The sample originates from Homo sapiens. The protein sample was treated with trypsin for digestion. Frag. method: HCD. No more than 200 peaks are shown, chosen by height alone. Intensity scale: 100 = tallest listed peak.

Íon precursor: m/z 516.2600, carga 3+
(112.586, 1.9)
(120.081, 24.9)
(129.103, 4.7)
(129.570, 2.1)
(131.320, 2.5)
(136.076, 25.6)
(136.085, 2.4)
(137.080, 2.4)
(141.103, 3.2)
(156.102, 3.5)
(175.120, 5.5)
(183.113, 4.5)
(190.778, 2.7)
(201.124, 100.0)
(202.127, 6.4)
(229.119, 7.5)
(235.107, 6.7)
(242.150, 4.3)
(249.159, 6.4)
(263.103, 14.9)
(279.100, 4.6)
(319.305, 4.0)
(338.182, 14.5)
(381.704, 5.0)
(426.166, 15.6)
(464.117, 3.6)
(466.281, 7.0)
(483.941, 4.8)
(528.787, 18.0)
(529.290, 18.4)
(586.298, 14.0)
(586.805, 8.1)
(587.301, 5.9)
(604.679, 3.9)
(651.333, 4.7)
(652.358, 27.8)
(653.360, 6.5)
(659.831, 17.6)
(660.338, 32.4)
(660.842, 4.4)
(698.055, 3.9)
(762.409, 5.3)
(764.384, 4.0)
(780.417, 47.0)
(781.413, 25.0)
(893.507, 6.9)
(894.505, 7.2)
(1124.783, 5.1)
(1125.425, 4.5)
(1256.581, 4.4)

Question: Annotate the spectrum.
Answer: 175.120 y1, 338.182 y2, 466.281 y3, 652.358 y4, 780.417 y5, 893.507 y6, 528.787 y7^2, 586.298 y8^2, 659.831 y9^2, 229.119 b2, 201.124 a2, 235.107 internal-FD-CO, 242.150 internal-IQ, 263.103 internal-FD, 279.100 internal-DY, 426.166 internal-FDY, 120.081 immonium F, 136.076 immonium Y, 137.080 immonium Y+i, 202.127 a2+i, 529.290 y7^2+i, 586.805 y8^2+i, 653.360 y4+i, 894.505 y6+i

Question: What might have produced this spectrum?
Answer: DIFDYIQWKYR [fairly high]

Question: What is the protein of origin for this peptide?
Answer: DNA polymerase beta (POLB, P06746), residues 318 to 328.